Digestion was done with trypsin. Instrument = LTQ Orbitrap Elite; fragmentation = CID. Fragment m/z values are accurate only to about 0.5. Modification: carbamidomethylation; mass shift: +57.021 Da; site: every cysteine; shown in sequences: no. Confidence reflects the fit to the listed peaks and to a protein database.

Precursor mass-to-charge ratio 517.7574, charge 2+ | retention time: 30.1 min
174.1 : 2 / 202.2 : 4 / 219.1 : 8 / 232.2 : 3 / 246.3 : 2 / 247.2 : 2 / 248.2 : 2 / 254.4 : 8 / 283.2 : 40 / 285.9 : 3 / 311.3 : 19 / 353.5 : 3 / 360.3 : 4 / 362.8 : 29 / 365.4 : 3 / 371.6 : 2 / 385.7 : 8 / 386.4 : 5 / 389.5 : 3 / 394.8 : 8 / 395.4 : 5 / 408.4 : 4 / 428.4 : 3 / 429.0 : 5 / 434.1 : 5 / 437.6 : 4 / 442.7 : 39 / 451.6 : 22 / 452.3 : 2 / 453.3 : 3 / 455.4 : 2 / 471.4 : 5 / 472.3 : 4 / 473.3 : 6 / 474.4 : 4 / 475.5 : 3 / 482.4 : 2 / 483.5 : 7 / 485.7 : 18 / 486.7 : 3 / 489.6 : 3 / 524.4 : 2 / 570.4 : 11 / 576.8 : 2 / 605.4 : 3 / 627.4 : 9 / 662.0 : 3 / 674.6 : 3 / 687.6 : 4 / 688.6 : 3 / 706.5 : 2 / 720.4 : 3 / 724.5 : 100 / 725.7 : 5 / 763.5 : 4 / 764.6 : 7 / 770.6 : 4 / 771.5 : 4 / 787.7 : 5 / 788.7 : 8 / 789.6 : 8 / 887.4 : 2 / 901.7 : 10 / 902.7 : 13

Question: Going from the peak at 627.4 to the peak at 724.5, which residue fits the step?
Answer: It works out to 97.1, which fits proline (P) (residue mass 97.1).

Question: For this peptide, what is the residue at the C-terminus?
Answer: Arginine, written R.

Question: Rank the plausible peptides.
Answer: M[Oxidation]YPGPLQGR - 99%

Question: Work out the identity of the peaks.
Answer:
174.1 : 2 none / 202.2 : 4 none / 219.1 : 8 none / 232.2 : 3 y2 / 246.3 : 2 none / 247.2 : 2 none / 248.2 : 2 none / 254.4 : 8 none / 283.2 : 40 a2 / 285.9 : 3 none / 311.3 : 19 b2 / 353.5 : 3 none / 360.3 : 4 y3 / 362.8 : 29 y7++ / 365.4 : 3 none / 371.6 : 2 none / 385.7 : 8 none / 386.4 : 5 none / 389.5 : 3 none / 394.8 : 8 none / 395.4 : 5 none / 408.4 : 4 none / 428.4 : 3 none / 429.0 : 5 none / 434.1 : 5 none / 437.6 : 4 none / 442.7 : 39 none / 451.6 : 22 none / 452.3 : 2 none / 453.3 : 3 none / 455.4 : 2 none / 471.4 : 5 none / 472.3 : 4 none / 473.3 : 6 y4 / 474.4 : 4 none / 475.5 : 3 none / 482.4 : 2 none / 483.5 : 7 none / 485.7 : 18 none / 486.7 : 3 none / 489.6 : 3 none / 524.4 : 2 none / 570.4 : 11 y5 / 576.8 : 2 none / 605.4 : 3 none / 627.4 : 9 y6 / 662.0 : 3 none / 674.6 : 3 none / 687.6 : 4 none / 688.6 : 3 none / 706.5 : 2 none / 720.4 : 3 none / 724.5 : 100 y7 / 725.7 : 5 y7 M+1 / 763.5 : 4 none / 764.6 : 7 none / 770.6 : 4 none / 771.5 : 4 none / 787.7 : 5 none / 788.7 : 8 none / 789.6 : 8 none / 887.4 : 2 none / 901.7 : 10 none / 902.7 : 13 none

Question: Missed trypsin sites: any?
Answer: Zero.

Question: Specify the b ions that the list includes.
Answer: b2.

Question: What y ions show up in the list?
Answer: y2, y3, y4, y5, y6 and y7.

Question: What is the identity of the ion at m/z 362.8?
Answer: m/z 362.8 is labelled y7++, which refers to the last 7 residues (PGPLQGR), charge 2+.